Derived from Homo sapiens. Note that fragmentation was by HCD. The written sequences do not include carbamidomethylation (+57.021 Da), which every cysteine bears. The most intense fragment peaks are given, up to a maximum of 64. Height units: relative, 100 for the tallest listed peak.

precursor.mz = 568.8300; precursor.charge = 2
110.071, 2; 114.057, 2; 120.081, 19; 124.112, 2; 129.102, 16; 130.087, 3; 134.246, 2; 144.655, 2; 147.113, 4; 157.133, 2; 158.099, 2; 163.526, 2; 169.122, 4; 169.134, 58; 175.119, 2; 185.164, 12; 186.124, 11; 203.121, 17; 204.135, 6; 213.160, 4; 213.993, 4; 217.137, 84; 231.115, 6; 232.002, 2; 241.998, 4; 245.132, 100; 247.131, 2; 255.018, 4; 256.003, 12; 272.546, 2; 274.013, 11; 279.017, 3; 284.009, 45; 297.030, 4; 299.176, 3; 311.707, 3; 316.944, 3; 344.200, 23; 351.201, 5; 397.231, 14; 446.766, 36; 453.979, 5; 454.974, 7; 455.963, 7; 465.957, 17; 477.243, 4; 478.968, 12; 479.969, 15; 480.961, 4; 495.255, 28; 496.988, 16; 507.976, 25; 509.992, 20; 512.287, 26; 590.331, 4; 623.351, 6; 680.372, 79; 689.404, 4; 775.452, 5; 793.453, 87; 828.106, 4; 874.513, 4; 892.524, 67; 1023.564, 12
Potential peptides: {"LMVLGKGSFGK": "99%"}
Modified residues: none
Elemental formula: C52H89N13O13S
Theoretical neutral mass: 1135.6424 Da
Matched intensity: 68%
Cleavages seen: 9 of 10
Peak labels:
ion	m/z
imm(F)	120.081
y1-H2O	129.102
y1-NH3	130.087
y1	147.113
internal-VL-CO	185.164
y2-H2O	186.124
internal-MV-CO	203.121
y2	204.135
internal-VL	213.160
a2	217.137
internal-MV	231.115
b2	245.132
b3	344.200
y3	351.201
y8²⁺	397.231
y9²⁺	446.766
y5-H2O	477.243
y5	495.255
y10²⁺	512.287
y6	623.351
y7	680.372
y8-H2O	775.452
y8	793.453
y9-H2O	874.513
y9	892.524
y10	1023.564